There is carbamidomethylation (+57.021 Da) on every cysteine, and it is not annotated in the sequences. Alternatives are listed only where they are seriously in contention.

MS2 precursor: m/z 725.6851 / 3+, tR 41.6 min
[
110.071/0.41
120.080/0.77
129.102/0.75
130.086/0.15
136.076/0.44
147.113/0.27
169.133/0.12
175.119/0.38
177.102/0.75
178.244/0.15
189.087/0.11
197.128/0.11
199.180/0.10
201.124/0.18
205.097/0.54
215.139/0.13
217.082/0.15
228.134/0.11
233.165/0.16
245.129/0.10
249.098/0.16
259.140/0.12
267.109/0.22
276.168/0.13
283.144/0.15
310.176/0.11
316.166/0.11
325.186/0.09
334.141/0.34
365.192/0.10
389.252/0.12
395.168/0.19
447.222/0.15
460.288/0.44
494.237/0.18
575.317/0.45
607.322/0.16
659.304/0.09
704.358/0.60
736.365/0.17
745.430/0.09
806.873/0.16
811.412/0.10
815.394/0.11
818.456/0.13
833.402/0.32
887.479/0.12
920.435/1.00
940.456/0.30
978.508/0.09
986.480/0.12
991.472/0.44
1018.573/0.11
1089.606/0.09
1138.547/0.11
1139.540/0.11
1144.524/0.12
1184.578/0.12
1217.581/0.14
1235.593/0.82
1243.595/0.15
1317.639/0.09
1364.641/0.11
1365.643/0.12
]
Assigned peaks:
175.119 y(1)
276.168 y(2)
389.252 y(3)
460.288 y(4)
575.317 y(5)
704.358 y(6)
833.402 y(7)
920.435 y(8)
991.472 y(9)
1138.547 y(10)
1235.593 y(11)
1364.641 y(12)
205.097 b(2)
334.141 b(3)
447.222 b(4)
811.412 b(7)
940.456 b(8)
1184.578 b(10)
259.140 y(2)-NH3
1217.581 y(11)-H2O
806.873 y(14)-NH3 2+
177.102 a(2)
189.087 internal SE-CO
197.128 internal IT-H2O
215.139 internal IT
217.082 internal SE
228.134 internal VQ
245.129 internal PF
249.098 internal HE-H2O
267.109 internal HE
316.166 internal PFA
365.192 internal VQH
395.168 internal QHE
494.237 internal VQHE
110.071 Imm-H
120.080 Imm-F
1365.643 y(12) isotope
What it could be:
#1 GFELVQHEPFASEEDAITR, firm
Elemental formula: C96H143N25O33; Explained intensity: 71%; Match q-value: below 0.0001; Protein: Fructose-1,6-bisphosphatase class 3 (fbp, A0A2D3L4N5); Position in protein: 593-611; Taxon: Prevotella intermedia

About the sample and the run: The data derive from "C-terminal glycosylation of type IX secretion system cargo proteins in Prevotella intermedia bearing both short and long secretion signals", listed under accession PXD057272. The sample material stems from Prevotella intermedia ATCC 25611 = DSM 20706. Recorded for this sample: strain: ATCC 25611; medium: brain-heart infusion and tryptic soy broth with hemin, vitamin K and cysteine; time: 24 h growth. Digestion enzyme: trypsin. Run on Orbitrap Fusion Lumos.